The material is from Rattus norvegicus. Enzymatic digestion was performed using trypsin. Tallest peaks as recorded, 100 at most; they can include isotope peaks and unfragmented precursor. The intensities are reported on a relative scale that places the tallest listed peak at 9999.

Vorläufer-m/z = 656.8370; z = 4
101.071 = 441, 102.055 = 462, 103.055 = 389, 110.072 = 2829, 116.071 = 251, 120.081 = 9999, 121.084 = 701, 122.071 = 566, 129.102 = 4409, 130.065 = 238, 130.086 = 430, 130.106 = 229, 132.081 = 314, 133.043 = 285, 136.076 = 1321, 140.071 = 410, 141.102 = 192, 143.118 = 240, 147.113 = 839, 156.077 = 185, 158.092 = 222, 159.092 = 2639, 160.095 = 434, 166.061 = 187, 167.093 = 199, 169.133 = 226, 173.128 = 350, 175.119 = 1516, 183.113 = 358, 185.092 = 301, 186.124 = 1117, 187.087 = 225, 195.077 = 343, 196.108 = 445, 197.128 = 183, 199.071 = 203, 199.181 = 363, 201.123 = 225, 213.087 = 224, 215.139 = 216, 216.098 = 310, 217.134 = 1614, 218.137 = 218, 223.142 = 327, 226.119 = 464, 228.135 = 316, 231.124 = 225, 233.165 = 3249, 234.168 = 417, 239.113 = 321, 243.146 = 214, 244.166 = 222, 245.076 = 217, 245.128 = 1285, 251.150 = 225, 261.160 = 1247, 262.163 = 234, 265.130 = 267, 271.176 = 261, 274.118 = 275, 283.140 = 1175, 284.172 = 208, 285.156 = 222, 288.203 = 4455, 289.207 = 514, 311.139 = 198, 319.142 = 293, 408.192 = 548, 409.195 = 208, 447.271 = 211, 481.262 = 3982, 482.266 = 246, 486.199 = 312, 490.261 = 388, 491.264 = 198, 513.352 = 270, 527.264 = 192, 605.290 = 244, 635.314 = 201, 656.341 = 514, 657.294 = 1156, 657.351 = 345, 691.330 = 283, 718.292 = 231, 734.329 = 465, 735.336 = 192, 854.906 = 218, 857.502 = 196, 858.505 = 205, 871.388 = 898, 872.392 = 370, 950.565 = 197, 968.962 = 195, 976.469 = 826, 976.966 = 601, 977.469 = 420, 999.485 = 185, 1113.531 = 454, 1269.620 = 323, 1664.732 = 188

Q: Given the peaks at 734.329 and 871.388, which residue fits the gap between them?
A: Gap of 137.059 observed, consistent with residue mass 137.059 for histidine (H).

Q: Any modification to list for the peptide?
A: No, nothing to report.

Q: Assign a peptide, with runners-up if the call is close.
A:
* FLINGKPFYFQGVNKHEDSDIR (99%)

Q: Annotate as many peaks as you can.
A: y1 = 175.119 | y2 = 288.203 | y4 = 490.261 | y5 = 605.290 | y6 = 734.329 | y7 = 871.388 | y8 = 999.485 | y9 = 1113.531 | y11 = 1269.620 | y11^2+ = 635.314 | y16^2+ = 976.469 | b2 = 261.160 | y1-17 = 158.092 | y2-17 = 271.176 | b2-18 = 243.146 | a2 = 233.165 | int GK = 186.124 | int PF-28 = 217.134 | int IN = 228.135 | int ED = 245.076 | int PF = 245.128 | int ING = 285.156 | int FY = 311.139 | int PFY = 408.192 | imm Q = 101.071 | imm E = 102.055 | imm H = 110.072 | imm F = 120.081 | imm Y = 136.076 | imm F M+1 = 121.084 | int PF-28 M+1 = 218.137 | a2 M+1 = 234.168 | b2 M+1 = 262.163 | y2 M+1 = 289.207 | int PFY M+1 = 409.195 | y4 M+1 = 491.264 | y6 M+1 = 735.336 | y7 M+1 = 872.392 | y16^2+ M+1 = 976.966 | y16^2+ M+2 = 977.469

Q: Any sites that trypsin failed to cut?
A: The peptide has 1, after K15.

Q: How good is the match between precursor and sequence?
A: The error is +0.2 ppm, given a calculated m/z of 656.8369.

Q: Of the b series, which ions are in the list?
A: b2.

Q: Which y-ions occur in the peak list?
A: y1, y2, y4, y5, y6, y7, y8, y9, y11 and y16.